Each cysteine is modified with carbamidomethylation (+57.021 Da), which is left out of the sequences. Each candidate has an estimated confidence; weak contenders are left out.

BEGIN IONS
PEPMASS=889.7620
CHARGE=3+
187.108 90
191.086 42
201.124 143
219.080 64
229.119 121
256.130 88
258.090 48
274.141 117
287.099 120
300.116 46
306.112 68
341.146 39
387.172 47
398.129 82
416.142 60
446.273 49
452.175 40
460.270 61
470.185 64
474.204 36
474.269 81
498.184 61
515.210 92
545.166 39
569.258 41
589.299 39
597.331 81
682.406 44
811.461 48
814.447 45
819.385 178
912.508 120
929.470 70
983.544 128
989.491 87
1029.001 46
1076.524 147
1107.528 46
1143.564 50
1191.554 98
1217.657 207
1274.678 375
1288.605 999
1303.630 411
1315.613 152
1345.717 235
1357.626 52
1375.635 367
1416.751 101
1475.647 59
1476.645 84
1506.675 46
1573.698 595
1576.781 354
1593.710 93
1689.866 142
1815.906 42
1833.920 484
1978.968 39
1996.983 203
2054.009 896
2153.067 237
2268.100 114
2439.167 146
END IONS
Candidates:
1. VEGNDVGYGSICAAGPHATTLHWVR [99%]
PTMs: only the fixed ones
Elemental formula: C116H175N35O36S
Precursor error: -0.7 ppm
Backbone bonds with an ion: 17 of 24
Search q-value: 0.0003
Species: Streptomyces rimosus
Neutral mass: 2666.264 Da
Order not shown by the fragments: V1-E2, G3-N4, G9-S10, P16-H17, T20-L21, W23-R25
Matched peaks: 460.270 [y3]; 597.331 [y4]; 811.461 [y6]; 912.508 [y7]; 983.544 [y8]; 1217.657 [y10]; 1274.678 [y11]; 1345.717 [y12]; 1416.751 [y13]; 1576.781 [y14]; 1689.866 [y15]; 1833.920 [y17]; 1996.983 [y18]; 2054.009 [y19]; 2153.067 [y20]; 2268.100 [y21]; 2439.167 [y23]; 229.119 [b2]; 515.210 [b5]; 1815.906 [y17-H2O]; 1978.968 [y18-H2O]; 498.184 [b5-NH3]; 201.124 [a2]; 256.130 [ATT-H2O internal]; 274.141 [ATT internal]; 287.099 [GND internal]; 416.142 [EGND internal]

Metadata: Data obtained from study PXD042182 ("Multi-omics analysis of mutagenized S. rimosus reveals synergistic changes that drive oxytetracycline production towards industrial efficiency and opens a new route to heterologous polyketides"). Sample organism: Streptomyces rimosus subsp. rimosus. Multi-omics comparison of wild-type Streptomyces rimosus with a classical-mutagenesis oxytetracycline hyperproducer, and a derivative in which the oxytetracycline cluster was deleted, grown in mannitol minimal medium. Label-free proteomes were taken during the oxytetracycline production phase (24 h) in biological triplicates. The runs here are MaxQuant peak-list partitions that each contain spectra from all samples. Experimental condition: material: cells. Proteins were proteolysed with trypsin. MS/MS acquired on Q Exactive HF. Charge deconvolution was applied to those fragments whose charge was readable.